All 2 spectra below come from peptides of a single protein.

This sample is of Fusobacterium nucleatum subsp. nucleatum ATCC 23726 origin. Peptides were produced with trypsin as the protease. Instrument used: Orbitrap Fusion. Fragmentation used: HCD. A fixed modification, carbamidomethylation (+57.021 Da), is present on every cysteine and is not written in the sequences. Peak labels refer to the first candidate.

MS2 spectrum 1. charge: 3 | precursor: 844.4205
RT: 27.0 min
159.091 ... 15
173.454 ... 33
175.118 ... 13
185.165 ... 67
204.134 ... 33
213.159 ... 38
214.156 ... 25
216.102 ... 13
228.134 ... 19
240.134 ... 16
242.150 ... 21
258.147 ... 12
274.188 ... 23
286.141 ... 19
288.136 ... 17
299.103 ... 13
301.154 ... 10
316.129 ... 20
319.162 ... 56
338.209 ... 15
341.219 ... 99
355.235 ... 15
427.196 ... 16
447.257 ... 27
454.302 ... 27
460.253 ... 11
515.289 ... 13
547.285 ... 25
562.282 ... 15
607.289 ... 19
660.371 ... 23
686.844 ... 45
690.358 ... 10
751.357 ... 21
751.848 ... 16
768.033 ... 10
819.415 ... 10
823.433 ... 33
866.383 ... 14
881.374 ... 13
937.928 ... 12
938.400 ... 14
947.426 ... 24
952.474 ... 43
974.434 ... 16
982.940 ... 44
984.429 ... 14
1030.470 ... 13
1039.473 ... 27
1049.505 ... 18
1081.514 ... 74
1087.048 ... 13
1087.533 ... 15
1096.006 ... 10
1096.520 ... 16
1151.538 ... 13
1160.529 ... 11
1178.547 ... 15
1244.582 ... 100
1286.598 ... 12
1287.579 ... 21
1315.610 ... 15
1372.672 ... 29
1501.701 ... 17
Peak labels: [(204.134, "y(2)"), (319.162, "y(3)"), (447.257, "y(4)"), (562.282, "y(5)"), (819.415, "y(7)"), (1049.505, "y(9)"), (1178.547, "y(10)"), (1315.610, "y(11)"), (1501.701, "y(12)"), (751.357, "y(12)++"), (947.426, "y(15)++"), (982.940, "y(16)++"), (1039.473, "y(17)++"), (1096.006, "y(18)++"), (213.159, "b(2)"), (341.219, "b(3)"), (454.302, "b(4)"), (1160.529, "y(10)-H2O"), (938.400, "y(15)-H2O++"), (974.434, "y(16)-NH3++"), (1030.470, "y(17)-H2O++"), (1151.538, "y(19)-NH3++"), (185.165, "a(2)"), (214.156, "QL-CO internal"), (228.134, "VQ internal"), (240.134, "EK-H2O internal"), (242.150, "QL internal"), (258.147, "EK internal"), (355.235, "QLI internal"), (159.091, "imm W")]
Putative peptide: LVQLIAYNDWHETEEKDKN(deam)GK, probability 0.98

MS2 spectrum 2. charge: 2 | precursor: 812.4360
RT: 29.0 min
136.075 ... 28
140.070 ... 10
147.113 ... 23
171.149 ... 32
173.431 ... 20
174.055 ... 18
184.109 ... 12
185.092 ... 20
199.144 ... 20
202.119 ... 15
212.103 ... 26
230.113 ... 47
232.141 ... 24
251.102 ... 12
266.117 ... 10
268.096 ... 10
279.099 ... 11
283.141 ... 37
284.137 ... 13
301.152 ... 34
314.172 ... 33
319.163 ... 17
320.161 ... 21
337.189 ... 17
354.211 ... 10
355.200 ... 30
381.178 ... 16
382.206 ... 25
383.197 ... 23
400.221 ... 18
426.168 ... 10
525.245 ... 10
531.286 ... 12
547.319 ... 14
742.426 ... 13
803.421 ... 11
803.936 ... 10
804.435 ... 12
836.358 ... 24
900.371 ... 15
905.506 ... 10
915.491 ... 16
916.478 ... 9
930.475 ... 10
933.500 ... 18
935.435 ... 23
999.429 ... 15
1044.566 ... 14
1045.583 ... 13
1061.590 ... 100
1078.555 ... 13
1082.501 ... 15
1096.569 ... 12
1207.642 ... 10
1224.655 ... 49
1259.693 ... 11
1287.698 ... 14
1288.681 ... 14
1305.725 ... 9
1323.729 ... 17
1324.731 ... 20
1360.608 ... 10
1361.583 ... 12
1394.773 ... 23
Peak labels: [(147.113, "y(1)"), (337.189, "y(2)"), (547.319, "y(4)"), (1061.590, "y(8)"), (1224.655, "y(9)"), (1323.729, "y(10)"), (1394.773, "y(11)"), (230.113, "b(2)"), (301.152, "b(3)"), (400.221, "b(4)"), (930.475, "b(8)"), (1287.698, "b(11)"), (320.161, "y(2)-NH3"), (1044.566, "y(8)-NH3"), (1207.642, "y(9)-NH3"), (212.103, "b(2)-H2O"), (283.141, "b(3)-H2O"), (382.206, "b(4)-H2O"), (383.197, "b(4)-NH3"), (202.119, "a(2)"), (1259.693, "a(11)"), (803.421, "precursor-H2O++"), (803.936, "precursor-NH3++"), (136.075, "imm Y"), (804.435, "precursor-NH3++ 13C"), (1324.731, "y(10) 13C")]
Putative peptide: QTAVYPNRFPLW(kyn)K, probability 0.85; alternatively none of these, probability 0.15

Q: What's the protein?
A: glycerophosphodiester phosphodiesterase (glpQ, D5REY0).

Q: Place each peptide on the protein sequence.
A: QTAVYPNRFPLWK (122-134), LVQLIAYNDWHETEEKDKNGK (226-246).

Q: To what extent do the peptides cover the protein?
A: 10% of the protein: 34 of 357 residues.